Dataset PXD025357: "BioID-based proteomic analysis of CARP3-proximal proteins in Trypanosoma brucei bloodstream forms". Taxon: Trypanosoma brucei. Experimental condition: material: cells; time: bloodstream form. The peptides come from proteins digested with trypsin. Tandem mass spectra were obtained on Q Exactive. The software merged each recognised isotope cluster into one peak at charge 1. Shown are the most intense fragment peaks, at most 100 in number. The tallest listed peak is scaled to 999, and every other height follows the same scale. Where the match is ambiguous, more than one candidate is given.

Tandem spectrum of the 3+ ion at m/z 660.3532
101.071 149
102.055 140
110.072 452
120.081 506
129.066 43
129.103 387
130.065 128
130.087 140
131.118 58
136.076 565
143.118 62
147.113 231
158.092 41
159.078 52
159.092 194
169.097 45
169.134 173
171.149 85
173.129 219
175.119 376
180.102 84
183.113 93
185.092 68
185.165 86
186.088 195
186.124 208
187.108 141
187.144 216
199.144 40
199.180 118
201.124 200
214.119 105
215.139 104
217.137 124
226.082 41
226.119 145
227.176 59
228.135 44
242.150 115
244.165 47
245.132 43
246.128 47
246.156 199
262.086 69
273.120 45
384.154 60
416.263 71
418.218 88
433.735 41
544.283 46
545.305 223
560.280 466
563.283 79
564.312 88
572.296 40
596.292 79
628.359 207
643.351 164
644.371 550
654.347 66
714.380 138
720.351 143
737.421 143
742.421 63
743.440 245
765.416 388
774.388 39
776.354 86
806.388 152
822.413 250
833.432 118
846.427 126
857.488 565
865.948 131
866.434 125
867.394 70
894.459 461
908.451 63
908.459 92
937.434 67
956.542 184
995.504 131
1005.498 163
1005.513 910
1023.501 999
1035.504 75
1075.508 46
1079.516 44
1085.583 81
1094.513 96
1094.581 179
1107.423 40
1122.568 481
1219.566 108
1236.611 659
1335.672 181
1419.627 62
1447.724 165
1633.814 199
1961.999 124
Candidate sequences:
1. NFRPIHEEVNVVELQR (99%)
PTMs: none; Calculated monoisotopic mass: 1978.0385 Da; Share of listed intensity explained: 48%; Cleavages seen: 11 of 15; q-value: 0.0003; Protein match: OTU domain-containing protein (Tb08.5H5.840, Q57UH7); Location: 449-464; Protein's organism: Trypanosoma brucei; Precursor neutral mass: 1978.038 Da; Residues whose order the peaks leave open: N1-R3, P4-I5, L14-Q15
Interpreted peaks:
  175.119 y1
  416.263 y3
  545.305 y4
  644.371 y5
  743.440 y6
  857.488 y7
  956.542 y8
  1085.583 y9
  418.218 b3
  628.359 b5
  765.416 b6
  894.459 b7
  1023.501 b8
  1122.568 b9
  1236.611 b10
  1335.672 b11
  158.092 y1-NH3
  1005.498 b8-H2O
  737.421 a6
  995.504 a8
  1094.581 a9
  654.347 p-H2O+++
  171.149 int. VV-CO
  186.124 int. VN-CO
  199.144 int. VV
  214.119 int. VN
  242.150 int. LQ
  101.071 immonium Q
  102.055 immonium E
  110.072 immonium H
  120.081 immonium F